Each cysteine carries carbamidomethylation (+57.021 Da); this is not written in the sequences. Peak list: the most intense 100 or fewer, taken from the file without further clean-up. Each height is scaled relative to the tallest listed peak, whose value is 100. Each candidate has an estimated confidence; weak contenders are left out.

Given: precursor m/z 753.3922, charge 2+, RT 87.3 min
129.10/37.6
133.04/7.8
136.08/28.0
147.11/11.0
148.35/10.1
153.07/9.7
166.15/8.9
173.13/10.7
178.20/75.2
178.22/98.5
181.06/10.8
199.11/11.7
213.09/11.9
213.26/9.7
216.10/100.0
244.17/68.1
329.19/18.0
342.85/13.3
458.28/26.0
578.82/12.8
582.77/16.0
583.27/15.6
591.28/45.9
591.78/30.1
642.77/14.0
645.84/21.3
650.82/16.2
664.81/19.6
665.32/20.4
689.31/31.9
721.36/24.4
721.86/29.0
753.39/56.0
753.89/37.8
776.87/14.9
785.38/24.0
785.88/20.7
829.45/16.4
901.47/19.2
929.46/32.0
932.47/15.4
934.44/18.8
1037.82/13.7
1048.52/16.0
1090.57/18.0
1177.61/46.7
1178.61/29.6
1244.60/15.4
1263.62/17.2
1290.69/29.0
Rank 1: SQLSNFFTHSLPK (confidence 0.99)
Molecular formula: C69H104N18O20
Theoretical neutral mass: 1504.7674 Da
Error: +1.6 ppm
Explained intensity: 39%
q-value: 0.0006
From protein: Histidine-rich glycoprotein (HRG, F6ZZL9)
Position in protein: 513-525
Protein's organism: Macaca mulatta
Specificity: one end was not made by the enzyme
Order not shown by the fragments: S1-Q2, N5-F6, F7-L11
Matched peaks: 129.10 is y1-H2O, 147.11 is y1, 216.10 is b2, 244.17 is y2, 329.19 is b3, 645.84 is y11++, 753.39 is p++, 753.89 is p++ iso1, 829.45 is y7, 1090.57 is y9, 1177.61 is y10, 1178.61 is y10 iso1, 1244.60 is b11-H2O, 1290.69 is y11

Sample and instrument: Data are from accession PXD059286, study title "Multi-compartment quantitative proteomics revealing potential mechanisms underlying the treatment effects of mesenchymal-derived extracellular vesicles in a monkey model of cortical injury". Organism of origin: Macaca mulatta. Sample details: material: depleted plasma; health: cortical injury of primary motor cortex; time: 14 days after injury (before second infusion). enzyme=trypsin. Instrument: Orbitrap Fusion Lumos (fragmentation by HCD).